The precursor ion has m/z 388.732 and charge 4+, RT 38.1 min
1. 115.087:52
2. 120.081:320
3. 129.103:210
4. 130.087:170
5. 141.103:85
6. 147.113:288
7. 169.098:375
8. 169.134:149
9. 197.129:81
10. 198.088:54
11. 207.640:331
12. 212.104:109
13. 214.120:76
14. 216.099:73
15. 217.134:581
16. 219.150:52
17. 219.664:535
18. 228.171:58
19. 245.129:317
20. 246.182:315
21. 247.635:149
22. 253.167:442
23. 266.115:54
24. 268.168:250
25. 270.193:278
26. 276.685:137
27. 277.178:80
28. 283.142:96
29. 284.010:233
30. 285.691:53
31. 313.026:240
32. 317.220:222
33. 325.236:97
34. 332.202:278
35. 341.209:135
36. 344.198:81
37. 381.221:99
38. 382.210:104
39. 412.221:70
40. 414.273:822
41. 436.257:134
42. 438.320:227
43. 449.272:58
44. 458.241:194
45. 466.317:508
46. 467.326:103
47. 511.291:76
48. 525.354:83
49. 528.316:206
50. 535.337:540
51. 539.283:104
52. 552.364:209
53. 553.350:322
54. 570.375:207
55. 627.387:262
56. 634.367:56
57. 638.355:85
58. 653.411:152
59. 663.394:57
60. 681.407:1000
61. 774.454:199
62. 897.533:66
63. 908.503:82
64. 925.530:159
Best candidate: IRPVSQPFVNPAVK
Est. probability: 0.99
Alternative assignments: none
Modifications: none; Molecular formula: C72H118N20O18; Calculated mass: 1550.8933 Da; Explained intensity: 82%; Cleavages seen: 11 of 13; Protein: Uncharacterized protein C1orf87 (C1orf87, Q8N0U7); Taxon: Homo sapiens; Measured neutral mass: 1550.899 Da
Peak assignments: {"immonium F": 120.081, "y(1)-H2O": 129.103, "y(1)-NH3": 130.087, "internal PA-CO": 141.103, "y(1)": 147.113, "internal PA": 169.098, "internal PV-CO": 169.134, "internal PV": 197.129, "internal SQ-H2O": 198.088, "y(4)++": 207.640, "internal NP": 212.104, "internal VN": 214.120, "internal SQ": 216.099, "internal PF-CO": 217.134, "y(2)-H2O": 228.171, "internal PF": 245.129, "y(2)": 246.182, "b(2)-NH3": 253.167, "internal PAV": 268.168, "b(2)": 270.193, "b(5)++": 277.178, "internal NPA": 283.142, "y(3)": 317.220, "b(6)-H2O++": 332.202, "b(6)++": 341.209, "internal PFV": 344.198, "b(7)-NH3++": 381.221, "internal VNPA": 382.210, "internal PVSQ": 412.221, "y(4)": 414.273, "y(8)++": 436.257, "a(4)": 438.320, "internal PFVN": 458.241, "b(4)": 466.317, "y(5)-NH3": 511.291, "a(5)": 525.354, "y(5)": 528.316, "b(5)-H2O": 535.337, "b(5)": 553.350, "y(6)": 627.387, "a(6)": 653.411, "b(6)-H2O": 663.394, "b(6)": 681.407, "y(7)": 774.454, "a(8)": 897.533, "b(8)-NH3": 908.503, "b(8)": 925.530}

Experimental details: Sampled organism(s): Homo sapiens. The sample was digested using trypsin. Fragmentation = HCD.